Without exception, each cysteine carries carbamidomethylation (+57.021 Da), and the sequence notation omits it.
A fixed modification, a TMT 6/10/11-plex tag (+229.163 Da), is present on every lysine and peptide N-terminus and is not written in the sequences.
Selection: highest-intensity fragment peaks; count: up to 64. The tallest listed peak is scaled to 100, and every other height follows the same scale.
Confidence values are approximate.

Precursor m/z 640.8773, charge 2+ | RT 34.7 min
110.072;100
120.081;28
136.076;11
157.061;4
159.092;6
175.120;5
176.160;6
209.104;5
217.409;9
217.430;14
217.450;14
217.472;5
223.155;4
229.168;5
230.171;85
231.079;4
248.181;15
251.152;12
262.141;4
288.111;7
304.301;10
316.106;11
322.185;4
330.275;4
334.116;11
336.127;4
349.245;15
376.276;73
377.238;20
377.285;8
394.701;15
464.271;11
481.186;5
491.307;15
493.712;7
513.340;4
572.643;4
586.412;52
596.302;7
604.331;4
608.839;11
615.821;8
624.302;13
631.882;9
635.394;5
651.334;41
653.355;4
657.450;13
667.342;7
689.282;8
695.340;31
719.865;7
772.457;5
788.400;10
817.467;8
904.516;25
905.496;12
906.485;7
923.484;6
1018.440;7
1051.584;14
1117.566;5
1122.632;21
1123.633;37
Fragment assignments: y1 at 376.28 | y3 at 586.41 | y4 at 657.45 | y6 at 904.52 | b1 at 377.24 | b2 at 464.27 | b3 at 624.30 | b4 at 695.34 | a1 at 349.25 | a3 at 596.30 | a4 at 667.34 | imm F at 120.08 | cleaved tag at 230.17
Putative IDs:
  FSCAPIK (0.90)
  FSCAPLK (0.05)
Precursor error: +2.8 ppm
Explained intensity: 40%
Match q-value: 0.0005
Neutral mass: 1279.740 Da

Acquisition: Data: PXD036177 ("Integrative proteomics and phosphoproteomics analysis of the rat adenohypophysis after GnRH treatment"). The analysed material came from Rattus norvegicus. Sample conditions: material: adenohypophysis; multiplexed conditions: negative control and GnRH (gonadorelin) treated. The peptides come from proteins digested with trypsin. Instrument = Q Exactive HF; fragmentation = HCD.